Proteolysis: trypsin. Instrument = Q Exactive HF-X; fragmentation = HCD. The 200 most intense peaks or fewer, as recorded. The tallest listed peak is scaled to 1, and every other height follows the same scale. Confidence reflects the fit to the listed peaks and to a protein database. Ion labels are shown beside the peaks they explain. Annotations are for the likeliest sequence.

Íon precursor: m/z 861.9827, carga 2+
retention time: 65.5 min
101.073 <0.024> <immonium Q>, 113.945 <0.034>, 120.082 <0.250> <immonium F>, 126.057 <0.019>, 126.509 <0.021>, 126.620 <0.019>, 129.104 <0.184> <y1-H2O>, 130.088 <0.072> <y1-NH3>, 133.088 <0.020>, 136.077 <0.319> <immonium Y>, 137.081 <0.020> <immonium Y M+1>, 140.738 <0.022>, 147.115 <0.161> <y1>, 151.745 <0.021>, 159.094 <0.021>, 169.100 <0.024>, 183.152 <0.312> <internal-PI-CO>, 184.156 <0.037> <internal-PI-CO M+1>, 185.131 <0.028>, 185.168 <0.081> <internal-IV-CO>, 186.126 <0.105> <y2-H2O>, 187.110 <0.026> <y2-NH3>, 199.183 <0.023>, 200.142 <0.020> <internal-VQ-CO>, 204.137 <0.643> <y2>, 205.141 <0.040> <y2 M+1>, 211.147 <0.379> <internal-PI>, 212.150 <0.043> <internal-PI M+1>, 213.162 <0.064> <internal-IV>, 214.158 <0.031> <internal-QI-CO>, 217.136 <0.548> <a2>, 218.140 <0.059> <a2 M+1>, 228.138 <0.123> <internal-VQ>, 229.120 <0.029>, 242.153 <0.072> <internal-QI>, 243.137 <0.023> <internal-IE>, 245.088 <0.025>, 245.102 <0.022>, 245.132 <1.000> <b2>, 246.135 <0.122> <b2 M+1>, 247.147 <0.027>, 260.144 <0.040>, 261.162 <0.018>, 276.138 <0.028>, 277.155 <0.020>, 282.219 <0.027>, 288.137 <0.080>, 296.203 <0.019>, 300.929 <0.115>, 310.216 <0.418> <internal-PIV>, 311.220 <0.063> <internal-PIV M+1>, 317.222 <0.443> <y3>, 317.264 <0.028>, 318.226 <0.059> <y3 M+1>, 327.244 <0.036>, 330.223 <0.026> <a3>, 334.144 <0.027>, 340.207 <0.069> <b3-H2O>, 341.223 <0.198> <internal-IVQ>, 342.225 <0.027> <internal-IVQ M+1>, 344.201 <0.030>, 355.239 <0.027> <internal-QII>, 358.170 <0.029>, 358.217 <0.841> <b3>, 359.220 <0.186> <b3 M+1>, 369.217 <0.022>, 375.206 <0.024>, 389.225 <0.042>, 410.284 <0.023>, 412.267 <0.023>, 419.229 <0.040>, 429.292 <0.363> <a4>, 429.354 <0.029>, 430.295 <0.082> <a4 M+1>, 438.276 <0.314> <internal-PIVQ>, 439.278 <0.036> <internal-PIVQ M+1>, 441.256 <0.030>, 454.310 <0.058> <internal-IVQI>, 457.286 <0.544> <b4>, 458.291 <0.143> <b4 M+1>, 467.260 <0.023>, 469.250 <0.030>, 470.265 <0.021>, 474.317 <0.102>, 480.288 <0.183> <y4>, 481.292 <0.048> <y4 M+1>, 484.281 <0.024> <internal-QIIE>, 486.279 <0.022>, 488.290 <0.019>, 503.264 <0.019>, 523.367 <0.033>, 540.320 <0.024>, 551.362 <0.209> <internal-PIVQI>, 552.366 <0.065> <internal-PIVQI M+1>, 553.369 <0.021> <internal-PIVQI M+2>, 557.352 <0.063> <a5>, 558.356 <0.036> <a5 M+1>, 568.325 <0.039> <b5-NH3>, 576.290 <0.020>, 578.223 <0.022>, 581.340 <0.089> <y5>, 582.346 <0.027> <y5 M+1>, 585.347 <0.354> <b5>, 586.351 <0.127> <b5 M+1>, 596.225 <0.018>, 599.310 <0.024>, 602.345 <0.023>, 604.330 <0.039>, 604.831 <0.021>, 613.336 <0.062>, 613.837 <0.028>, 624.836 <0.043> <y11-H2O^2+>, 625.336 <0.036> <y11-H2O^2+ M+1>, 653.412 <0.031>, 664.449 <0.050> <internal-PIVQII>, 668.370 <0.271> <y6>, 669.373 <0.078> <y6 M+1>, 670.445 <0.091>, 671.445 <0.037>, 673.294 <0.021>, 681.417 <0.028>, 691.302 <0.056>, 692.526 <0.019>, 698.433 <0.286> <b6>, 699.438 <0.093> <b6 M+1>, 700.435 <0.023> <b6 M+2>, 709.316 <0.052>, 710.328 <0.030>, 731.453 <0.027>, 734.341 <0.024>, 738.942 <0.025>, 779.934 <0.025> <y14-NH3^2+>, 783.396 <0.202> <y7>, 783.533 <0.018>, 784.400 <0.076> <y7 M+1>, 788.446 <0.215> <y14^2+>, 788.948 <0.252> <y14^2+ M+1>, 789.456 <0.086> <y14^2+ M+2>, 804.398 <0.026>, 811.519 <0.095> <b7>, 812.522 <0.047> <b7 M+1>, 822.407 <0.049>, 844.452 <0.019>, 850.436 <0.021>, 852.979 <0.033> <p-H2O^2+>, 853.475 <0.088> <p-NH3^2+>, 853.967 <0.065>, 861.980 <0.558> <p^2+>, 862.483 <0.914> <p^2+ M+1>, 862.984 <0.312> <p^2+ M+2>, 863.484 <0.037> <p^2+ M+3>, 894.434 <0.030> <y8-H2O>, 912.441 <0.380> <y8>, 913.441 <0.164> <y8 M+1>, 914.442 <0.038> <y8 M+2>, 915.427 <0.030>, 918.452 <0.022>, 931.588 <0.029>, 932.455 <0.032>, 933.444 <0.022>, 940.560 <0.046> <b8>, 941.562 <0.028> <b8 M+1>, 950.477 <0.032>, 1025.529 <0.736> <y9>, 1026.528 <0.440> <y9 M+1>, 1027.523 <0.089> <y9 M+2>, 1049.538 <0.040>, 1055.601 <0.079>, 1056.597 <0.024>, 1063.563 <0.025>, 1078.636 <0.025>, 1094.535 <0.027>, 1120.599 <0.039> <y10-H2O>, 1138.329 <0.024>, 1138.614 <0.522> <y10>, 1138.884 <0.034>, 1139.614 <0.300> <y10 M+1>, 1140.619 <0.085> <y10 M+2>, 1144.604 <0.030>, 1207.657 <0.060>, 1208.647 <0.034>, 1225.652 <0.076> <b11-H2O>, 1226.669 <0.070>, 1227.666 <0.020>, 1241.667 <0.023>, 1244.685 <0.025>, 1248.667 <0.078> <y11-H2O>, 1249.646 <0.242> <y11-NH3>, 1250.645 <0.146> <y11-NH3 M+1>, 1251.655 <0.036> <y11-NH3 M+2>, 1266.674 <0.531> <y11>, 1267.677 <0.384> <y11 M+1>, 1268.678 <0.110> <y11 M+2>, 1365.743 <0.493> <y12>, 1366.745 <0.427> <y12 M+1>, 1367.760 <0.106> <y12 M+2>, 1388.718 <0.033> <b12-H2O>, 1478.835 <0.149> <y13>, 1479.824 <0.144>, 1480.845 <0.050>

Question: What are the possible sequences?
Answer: FPIVQIIEDSTYLGK 0.99

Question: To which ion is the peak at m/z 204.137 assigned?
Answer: m/z 204.137 is labelled y2, which refers to the last 2 residues (GK), charge 1+.

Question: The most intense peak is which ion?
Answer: The peak at m/z 245.132 comes from b2, that is, the first 2 residues (FP), charge 1+.

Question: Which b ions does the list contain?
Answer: b2, b3, b4, b5, b6, b7 and b8.

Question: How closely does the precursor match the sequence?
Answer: Since the calculated m/z is 861.9693, the error works out to +15.6 ppm.